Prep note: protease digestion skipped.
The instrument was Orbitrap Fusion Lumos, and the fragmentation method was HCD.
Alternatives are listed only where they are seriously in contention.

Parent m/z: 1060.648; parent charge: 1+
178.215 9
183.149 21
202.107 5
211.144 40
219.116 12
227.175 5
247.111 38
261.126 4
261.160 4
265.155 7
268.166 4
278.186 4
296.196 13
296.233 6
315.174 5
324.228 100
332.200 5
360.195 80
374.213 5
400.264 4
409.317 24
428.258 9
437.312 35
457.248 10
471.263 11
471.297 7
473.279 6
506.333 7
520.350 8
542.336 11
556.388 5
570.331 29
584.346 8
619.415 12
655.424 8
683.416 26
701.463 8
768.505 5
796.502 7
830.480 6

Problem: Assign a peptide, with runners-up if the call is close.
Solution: M[Oxidation]VLPLLIFV
Confidence in the match: 0.95
Could also be: LPLLVM[Oxidation]LFV (confidence 0.05)
The evidence is split between these peptides.

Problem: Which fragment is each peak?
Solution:
m/z 265.155: y2
m/z 701.463: y6
m/z 247.111: b2
m/z 360.195: b3
m/z 457.248: b4
m/z 570.331: b5
m/z 683.416: b6
m/z 796.502: b7
m/z 296.196: b3-CH4SO
m/z 506.333: b5-CH4SO
m/z 619.415: b6-CH4SO
m/z 219.116: a2
m/z 332.200: a3
m/z 542.336: a5
m/z 655.424: a6
m/z 768.505: a7
m/z 324.228: int LPL
m/z 437.312: int LPLL

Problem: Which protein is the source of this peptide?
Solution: Endoplasmic reticulum membrane protein complex subunit 7 (EMC7, Q9NPA0), residues 169 to 177.

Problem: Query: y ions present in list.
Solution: y2 and y6.

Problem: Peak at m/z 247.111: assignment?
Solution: The peak at m/z 247.111 is the ion b2, which here means the first 2 residues (MV), charge 1+.